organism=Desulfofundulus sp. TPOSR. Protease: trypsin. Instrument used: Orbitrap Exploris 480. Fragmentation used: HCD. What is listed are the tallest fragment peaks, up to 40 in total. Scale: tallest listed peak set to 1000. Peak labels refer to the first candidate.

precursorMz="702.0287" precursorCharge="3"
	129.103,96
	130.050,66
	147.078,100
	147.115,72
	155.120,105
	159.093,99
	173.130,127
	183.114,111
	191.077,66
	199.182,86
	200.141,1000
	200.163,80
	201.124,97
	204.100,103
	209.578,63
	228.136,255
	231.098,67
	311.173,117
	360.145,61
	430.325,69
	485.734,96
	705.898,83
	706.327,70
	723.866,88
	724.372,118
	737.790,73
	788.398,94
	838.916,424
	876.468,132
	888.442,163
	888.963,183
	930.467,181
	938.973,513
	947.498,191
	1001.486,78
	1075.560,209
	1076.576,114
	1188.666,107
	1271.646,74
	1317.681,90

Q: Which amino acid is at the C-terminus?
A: Lysine, i.e. K.

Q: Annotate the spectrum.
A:
129.103: y1-H2O
147.115: y1
200.141: a2
201.124: y2-NH3
228.136: b2
231.098: internal-TE
311.173: b3-H2O
723.866: y12++
724.372: y12++ 13C
788.398: y13++
838.916: y14++
876.468: y7
888.442: y15++
930.467: y8-NH3
938.973: y16++
947.498: y8
1075.560: y9
1317.681: y11

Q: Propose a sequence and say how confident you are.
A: NITVTEEEIQAEIERMAK
ID confidence: almost certain

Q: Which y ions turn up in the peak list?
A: y1, y7, y8, y9, y11, y12, y13, y14, y15 and y16.

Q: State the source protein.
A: Trigger factor (tig, A0A1M6IYP4, Desulfofundulus thermosubterraneus), residues 370 to 387.

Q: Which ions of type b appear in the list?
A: b2.